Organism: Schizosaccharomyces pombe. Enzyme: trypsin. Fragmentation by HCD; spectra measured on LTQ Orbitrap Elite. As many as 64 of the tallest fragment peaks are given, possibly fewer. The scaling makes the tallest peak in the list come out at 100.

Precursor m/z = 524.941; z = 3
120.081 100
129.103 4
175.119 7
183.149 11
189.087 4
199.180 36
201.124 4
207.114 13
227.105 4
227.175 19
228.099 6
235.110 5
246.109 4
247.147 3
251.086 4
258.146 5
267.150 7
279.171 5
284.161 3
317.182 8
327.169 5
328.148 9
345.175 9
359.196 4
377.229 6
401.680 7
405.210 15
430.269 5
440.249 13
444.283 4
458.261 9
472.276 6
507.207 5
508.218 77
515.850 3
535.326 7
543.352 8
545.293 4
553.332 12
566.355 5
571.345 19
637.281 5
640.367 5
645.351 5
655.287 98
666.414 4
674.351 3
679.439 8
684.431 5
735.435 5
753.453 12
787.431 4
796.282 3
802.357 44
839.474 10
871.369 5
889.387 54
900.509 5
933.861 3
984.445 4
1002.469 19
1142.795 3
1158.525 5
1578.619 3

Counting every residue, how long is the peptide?
14 amino acid residues.

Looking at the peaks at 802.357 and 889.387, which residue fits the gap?
A difference of 87.030 is observed; it matches serine (S), residue mass 87.032.

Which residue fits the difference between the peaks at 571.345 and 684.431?
They sit 113.086 apart, and that matches leucine or isoleucine (L/I) (residue mass 113.084).

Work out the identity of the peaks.
y1 +R: 175.119
y3 +TE: 405.210
y4 +C: 508.218
y5 +F: 655.287
y5++: 328.148
y6 +F: 802.357
y6++: 401.680
y7 +S: 889.387
y8 +L: 1002.469
b2 +LL: 227.175
b5 +STG: 472.276
b6 +V: 571.345
b7 +L: 684.431
y5-H2O: 637.281
y7-H2O: 871.369
b6-H2O: 553.332
b7-H2O: 666.414
b8-H2O: 753.453
b9-H2O: 900.509
a2: 199.180
a5: 444.283
a6: 543.352
int ST: 189.087
int LS: 201.124
int SF-CO: 207.114
int STG-H2O: 228.099
int SF: 235.110
int STG: 246.109
int FC: 251.086
int TGV: 258.146
int STGV: 345.175
immonium F: 120.081

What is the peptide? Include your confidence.
LLSTGVLSFFCTER
Estimated probability: 99%